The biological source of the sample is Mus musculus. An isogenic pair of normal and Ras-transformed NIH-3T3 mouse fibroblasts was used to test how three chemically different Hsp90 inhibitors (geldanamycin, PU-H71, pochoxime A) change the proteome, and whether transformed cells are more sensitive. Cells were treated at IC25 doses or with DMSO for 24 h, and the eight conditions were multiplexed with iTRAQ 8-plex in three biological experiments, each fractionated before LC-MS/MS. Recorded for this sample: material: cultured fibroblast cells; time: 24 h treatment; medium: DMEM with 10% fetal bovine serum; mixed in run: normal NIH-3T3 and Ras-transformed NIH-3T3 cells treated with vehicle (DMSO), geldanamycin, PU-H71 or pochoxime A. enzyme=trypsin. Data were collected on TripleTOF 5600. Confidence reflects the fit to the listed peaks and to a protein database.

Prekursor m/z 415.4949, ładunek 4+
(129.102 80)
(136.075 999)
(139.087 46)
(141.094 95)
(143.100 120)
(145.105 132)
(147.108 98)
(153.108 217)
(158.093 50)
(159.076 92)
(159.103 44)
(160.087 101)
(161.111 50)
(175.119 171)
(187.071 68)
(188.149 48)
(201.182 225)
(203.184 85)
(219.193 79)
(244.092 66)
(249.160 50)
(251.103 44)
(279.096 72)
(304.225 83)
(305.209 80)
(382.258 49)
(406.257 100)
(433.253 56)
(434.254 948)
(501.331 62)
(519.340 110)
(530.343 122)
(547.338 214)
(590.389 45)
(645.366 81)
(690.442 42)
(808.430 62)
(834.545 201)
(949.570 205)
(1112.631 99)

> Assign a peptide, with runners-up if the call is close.
1) (itraq8)-ELYDAGVK(itraq8)R | 0.99

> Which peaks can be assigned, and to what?
175.119  y1
382.258  y4^2+
834.545  y5
949.570  y6
1112.631  y7
434.254  b1
547.338  b2
158.093  y1-17
590.389  y2-17
406.257  a1
519.340  a2
159.076  int. DA-28
187.071  int. DA
244.092  int. DAG
251.103  int. YD-28
279.096  int. YD
136.075  Imm-Y
305.209  tag ion

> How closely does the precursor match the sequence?
Taking 415.4976 as the calculated m/z, the error equals -6.5 ppm.

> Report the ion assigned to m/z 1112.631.
The ion y7 gives the peak at m/z 1112.631; it corresponds to the last 7 residues (YDAGVKR), charge 1+.

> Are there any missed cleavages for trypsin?
Missed sites: 1, after K8.

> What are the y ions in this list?
y1, y4, y5, y6 and y7.